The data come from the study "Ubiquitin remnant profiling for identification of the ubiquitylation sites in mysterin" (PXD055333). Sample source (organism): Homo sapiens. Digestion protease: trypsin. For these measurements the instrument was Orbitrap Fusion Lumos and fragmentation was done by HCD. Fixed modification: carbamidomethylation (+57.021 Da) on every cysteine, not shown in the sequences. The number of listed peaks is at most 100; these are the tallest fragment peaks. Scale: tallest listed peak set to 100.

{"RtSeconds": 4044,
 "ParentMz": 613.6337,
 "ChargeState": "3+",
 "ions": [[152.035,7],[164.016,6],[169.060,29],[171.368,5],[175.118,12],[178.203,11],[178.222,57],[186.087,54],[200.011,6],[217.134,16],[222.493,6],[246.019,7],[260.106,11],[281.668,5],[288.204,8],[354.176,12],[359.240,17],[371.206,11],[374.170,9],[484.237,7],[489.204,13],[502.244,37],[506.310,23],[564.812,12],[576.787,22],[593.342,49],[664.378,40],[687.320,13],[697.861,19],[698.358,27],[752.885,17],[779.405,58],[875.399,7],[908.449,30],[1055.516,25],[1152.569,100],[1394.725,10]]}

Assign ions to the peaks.
b2-NH3: 169.060
y1: 175.118
b2: 186.087
int. QM: 260.106
y2: 288.204
y3: 359.240
int. QK(+114.04): 371.206
int. PFE: 374.170
int. MQK(+114.04): 502.244
y4: 506.310
y10²⁺: 576.787
y5: 593.342
y6: 664.378
b5: 687.320
y11²⁺: 697.861
y11²⁺ 13C: 698.358
y12-H2O²⁺: 752.885
y7: 779.405
y8: 908.449
y9: 1055.516
y10: 1152.569

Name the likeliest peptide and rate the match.
GQMQK(+114.04)PFEDASFALR
Assignment confidence: very high

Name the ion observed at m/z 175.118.
What appears at m/z 175.118 is y1, namely the last residue (R), charge 1+.

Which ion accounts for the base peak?
What appears at m/z 1152.569 is y10, namely the last 10 residues (PFEDASFALR), charge 1+.